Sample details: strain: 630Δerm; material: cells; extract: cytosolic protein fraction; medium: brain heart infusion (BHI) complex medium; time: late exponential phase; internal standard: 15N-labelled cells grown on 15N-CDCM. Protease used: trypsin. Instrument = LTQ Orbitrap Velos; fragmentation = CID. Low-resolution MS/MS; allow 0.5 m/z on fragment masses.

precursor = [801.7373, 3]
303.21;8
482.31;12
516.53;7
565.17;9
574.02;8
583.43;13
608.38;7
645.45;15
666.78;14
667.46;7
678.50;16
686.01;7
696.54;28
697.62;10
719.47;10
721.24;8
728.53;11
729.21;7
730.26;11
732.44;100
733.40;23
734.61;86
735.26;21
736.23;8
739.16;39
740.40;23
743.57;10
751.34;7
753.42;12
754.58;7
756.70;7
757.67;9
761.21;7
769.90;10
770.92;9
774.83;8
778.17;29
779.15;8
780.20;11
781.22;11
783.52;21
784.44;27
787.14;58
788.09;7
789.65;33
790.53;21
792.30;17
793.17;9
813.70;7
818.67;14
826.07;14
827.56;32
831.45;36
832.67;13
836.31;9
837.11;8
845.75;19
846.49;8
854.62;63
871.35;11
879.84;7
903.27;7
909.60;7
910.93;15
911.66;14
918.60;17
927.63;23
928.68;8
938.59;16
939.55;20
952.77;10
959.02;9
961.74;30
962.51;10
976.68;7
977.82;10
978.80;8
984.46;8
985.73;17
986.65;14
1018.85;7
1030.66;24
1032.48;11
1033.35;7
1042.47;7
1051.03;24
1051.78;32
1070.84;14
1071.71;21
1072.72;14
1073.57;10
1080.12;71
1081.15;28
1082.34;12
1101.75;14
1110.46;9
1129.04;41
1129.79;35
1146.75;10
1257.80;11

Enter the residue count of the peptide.
The peptide is 24 residues long.

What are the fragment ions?
y(3) = 303.21, y(5) = 516.53, y(6) = 645.45, y(7) = 732.44, y(8) = 831.45, y(9) = 918.60, y(10) = 1032.48, y(12) = 1146.75, y(12)^2+ = 574.02, y(15)^2+ = 739.16, y(16)^2+ = 826.07, y(17)^2+ = 854.62, y(18)^2+ = 910.93, y(19)^2+ = 961.74, y(22)^2+ = 1110.46, b(5) = 482.31, b(6) = 583.43, b(7) = 696.54, b(8) = 753.42, b(9) = 927.63, b(10) = 984.46, b(12) = 1257.80, b(15)^2+ = 743.57, b(16)^2+ = 787.14, b(21)^2+ = 1051.03, b(23)^2+ = 1129.04, b(7)-H2O = 678.50, b(9)-H2O = 909.60, b(15)-H2O^2+ = 734.61, b(17)-H2O^2+ = 827.56, b(11) or y(11)-H2O = 1071.71, b(7) 13C = 697.62, y(7) 13C = 733.40, b(8) 13C = 754.58, b(9) 13C = 928.68, y(10) 13C = 1033.35

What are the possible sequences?
1) LAPSLTLGC[Propionamide]GSWGGNSVSENVGVK, very strong

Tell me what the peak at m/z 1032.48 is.
m/z 1032.48 is due to y(10), that is, the last 10 residues (NSVSENVGVK), charge 1+.

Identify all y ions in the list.
y3, y5, y6, y7, y8, y9, y10, y12, y15, y16, y17, y18, y19 and y22.

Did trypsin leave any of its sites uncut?
No site was missed.